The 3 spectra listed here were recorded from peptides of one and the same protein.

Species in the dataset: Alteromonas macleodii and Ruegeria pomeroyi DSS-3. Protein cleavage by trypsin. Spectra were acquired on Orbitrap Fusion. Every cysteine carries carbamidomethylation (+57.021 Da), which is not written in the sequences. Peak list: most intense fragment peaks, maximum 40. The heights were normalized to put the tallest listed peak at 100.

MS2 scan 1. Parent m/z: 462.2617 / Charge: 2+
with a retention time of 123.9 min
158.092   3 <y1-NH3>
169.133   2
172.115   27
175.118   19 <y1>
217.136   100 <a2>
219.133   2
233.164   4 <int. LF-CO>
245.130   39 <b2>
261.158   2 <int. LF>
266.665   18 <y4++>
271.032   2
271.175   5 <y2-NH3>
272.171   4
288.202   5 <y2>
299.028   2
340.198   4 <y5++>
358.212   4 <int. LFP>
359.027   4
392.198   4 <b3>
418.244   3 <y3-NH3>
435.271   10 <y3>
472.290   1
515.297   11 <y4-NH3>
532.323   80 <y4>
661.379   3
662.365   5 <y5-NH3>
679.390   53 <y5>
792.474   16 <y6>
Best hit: MLFPFLR, probability 99%

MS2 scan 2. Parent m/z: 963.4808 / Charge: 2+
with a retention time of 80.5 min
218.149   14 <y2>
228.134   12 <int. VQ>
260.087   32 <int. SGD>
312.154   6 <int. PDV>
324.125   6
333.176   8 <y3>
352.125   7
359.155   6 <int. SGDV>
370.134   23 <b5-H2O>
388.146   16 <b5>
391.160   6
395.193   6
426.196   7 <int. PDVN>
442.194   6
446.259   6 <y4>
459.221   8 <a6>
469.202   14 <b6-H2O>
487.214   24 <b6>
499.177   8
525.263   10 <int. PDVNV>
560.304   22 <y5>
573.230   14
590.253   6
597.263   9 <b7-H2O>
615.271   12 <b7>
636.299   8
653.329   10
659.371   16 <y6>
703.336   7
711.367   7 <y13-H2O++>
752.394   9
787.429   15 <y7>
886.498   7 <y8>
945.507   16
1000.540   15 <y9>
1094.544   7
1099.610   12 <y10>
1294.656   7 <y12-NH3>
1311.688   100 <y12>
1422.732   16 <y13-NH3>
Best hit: GASGDVQPDVNVQVNLDAK, probability 99%

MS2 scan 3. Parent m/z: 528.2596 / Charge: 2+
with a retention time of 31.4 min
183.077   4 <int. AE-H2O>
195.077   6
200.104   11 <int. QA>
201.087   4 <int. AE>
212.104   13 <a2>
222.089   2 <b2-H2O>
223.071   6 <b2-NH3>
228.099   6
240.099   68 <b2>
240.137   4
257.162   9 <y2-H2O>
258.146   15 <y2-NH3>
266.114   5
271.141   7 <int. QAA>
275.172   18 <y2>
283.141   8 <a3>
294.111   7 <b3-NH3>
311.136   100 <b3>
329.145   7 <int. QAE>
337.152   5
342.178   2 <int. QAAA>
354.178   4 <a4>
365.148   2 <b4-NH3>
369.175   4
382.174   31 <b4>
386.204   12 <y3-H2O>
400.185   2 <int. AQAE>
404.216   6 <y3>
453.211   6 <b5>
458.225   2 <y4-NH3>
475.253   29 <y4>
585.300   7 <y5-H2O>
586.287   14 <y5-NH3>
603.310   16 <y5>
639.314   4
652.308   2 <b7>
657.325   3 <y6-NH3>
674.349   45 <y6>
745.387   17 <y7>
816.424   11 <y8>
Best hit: [Gln->pyro-Glu]-QQAAAQAEQK, probability 99%

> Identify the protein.
Protein-export protein SecB (secB, Q5LLN4, Ruegeria pomeroyi).

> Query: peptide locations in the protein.
GASGDVQPDVNVQVNLDAK (37-55), MLFPFLR (114-120), QQAAAQAEQK (153-162).

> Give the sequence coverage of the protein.
36 of 165 amino acid residues (22%).